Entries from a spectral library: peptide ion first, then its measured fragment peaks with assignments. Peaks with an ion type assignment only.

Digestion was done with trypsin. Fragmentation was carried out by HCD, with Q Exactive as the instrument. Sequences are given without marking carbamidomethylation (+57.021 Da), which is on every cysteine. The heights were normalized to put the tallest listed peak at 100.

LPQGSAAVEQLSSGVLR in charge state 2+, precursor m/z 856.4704
175.119	38	y1
183.149	22	a2
211.144	19	b2
213.160	11	int VL
226.119	26	int PQ
283.140	14	int PQG
339.203	12	b3
396.227	14	b4
483.261	14	b5
512.247	11	int PQGSAA
531.328	12	y5
554.294	14	b6
618.358	23	y6
625.335	13	b7
724.407	12	b8
799.930	100	y16++
847.467	14	precursor-H2O++
847.966	22	precursor-NH3++
859.504	22	y8
988.545	55	y9
1087.613	38	y10
1158.650	37	y11
1229.685	27	y12
1316.716	15	y13
1373.741	45	y14
1501.800	21	y15
Probability: 0.99